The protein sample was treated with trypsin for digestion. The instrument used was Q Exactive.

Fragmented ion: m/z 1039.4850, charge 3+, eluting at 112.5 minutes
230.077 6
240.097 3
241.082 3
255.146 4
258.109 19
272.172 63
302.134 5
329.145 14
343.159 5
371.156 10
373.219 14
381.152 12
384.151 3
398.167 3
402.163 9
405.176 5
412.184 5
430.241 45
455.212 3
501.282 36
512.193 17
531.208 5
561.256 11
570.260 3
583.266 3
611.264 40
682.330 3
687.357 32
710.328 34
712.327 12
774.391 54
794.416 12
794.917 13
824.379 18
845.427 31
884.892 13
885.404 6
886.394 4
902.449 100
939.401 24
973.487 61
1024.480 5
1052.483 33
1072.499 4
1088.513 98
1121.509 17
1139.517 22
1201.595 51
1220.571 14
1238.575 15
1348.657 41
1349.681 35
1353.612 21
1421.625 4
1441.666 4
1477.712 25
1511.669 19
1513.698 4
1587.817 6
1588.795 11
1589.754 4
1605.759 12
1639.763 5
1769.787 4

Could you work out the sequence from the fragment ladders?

Since the precursor at m/z 1039.4850 has charge 3+, its neutral mass is 3115.433 Da.

y series, C-terminal residue first, counted from water plus a proton (19.018):
y2 272.172: +253.154 = perhaps P + R (order unknown)
y3 373.219: +101.047 = T
y4 430.241: +57.022 = G
y5 501.282: +71.041 = A
y6 687.357: +186.075 = W
y7 774.391: +87.034 = S
y8 845.427: +71.036 = A
y9 902.449: +57.022 = G
y10 973.487: +71.038 = A
y11 1088.513: +115.026 = D
y12 1201.595: +113.082 = L/I
y13 1348.657: +147.062 = F
y14 1477.712: +129.055 = E
y15 1605.759: +128.047 = Q
How far from the last y ion to MH+? 1510.68 = an open gap

b series, reading in from the N-terminus, initial value a proton (1.007):
b? 381.152: +380.145 = an open gap
b? 512.193: +131.041 = M
b? 611.264: +99.071 = V
b? 710.328: +99.064 = V
b? 824.379: +114.051 = N
b? 939.401: +115.022 = D
b? 1052.483: +113.082 = L/I
b? 1139.517: +87.034 = S
b? 1238.575: +99.058 = V
b? 1353.612: +115.037 = D
b? 1511.669: +158.057 = perhaps A + S, or G + T (order unknown)

What the steps support is [gap 380.145]MVVNDLSVD[gap 158.057]QEFLDAGASWAGT[gap 253.154]; they leave the rest open. Read L as L or I.

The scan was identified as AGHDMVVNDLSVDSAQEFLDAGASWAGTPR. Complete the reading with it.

380.145 Da is AGHD, whose residues add up to 380.144.
158.057 Da is SA, whose residues add up to 158.069.
253.154 Da is PR, whose residues add up to 253.154.
Total: 3115.431 Da calculated, 3115.433 Da from the precursor.

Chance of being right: 99%
Annotated peaks: 230.077 is internal ND | 240.097 is internal QE-H2O | 255.146 is y2-NH3 | 258.109 is internal QE | 272.172 is y2 | 302.134 is internal SVD | 329.145 is internal VND | 343.159 is internal NDL | 373.219 is y3 | 381.152 is b4 | 402.163 is internal DSAQ | 405.176 is internal QEF | 430.241 is y4 | 501.282 is y5 | 512.193 is b5 | 561.256 is b11-H2O^2 | 570.260 is b11^2 | 583.266 is a6 | 611.264 is b6 | 682.330 is a7 | 687.357 is y6 | 710.328 is b7 | 774.391 is y7 | 824.379 is b8 | 845.427 is y8 | 884.892 is b17^2 | 902.449 is y9 | 939.401 is b9 | 973.487 is y10 | 1024.480 is y20-NH3^2 | 1052.483 is b10 | 1088.513 is y11 | 1121.509 is b11-H2O | 1139.517 is b11 | 1201.595 is y12 | 1220.571 is b12-H2O | 1238.575 is b12 | 1348.657 is y13 | 1353.612 is b13 | 1477.712 is y14 | 1511.669 is b15 | 1605.759 is y15